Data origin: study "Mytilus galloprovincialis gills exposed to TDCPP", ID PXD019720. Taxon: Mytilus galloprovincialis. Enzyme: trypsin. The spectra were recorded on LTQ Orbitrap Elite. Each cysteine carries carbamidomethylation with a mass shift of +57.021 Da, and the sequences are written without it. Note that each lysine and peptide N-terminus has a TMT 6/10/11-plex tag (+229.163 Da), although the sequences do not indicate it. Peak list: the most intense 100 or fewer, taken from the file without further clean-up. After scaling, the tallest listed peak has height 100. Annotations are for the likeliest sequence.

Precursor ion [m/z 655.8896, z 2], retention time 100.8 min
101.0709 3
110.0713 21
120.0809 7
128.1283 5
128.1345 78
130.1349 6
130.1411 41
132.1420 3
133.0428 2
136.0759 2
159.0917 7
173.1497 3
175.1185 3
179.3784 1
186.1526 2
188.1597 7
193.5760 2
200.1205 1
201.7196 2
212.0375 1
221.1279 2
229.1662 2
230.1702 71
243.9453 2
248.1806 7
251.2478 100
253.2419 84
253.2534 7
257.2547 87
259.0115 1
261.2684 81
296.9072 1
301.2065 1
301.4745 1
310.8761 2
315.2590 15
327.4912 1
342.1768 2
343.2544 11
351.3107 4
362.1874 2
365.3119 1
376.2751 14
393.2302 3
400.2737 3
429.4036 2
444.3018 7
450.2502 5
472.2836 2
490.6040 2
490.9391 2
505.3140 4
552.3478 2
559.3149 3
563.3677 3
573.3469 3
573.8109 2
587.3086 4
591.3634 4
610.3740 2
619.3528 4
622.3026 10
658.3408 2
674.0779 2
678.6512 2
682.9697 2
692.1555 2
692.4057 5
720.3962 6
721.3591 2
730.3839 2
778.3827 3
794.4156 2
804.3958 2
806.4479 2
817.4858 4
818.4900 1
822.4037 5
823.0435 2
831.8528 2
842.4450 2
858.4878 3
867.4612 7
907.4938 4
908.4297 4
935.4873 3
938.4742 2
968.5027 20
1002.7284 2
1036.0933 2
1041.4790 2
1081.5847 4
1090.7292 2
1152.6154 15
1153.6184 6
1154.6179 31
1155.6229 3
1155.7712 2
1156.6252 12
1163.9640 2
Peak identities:
  376.28 y(1)
  505.31 y(2)
  619.35 y(3)
  720.40 y(4)
  867.46 y(5)
  968.50 y(6)
  343.25 b(1)
  444.30 b(2)
  591.36 b(3)
  692.41 b(4)
  806.45 b(5)
  935.49 b(6)
  573.35 b(3)-H2O
  315.26 a(1)
  563.37 a(3)
  907.49 a(6)
  120.08 F immonium
  128.13 reporter
  128.13 reporter
  130.13 reporter
  130.14 reporter
Putative IDs: {"ITFTNEK": "90%"}
Modified residues: only the fixed ones; Chemical formula: C54[13C]8H101N11[15N]2O17; Theoretical neutral mass: 1309.7647 Da; Share of listed intensity explained: 26%; Backbone bonds with an ion: 6 of 6; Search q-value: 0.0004; Precursor neutral mass: 1309.765 Da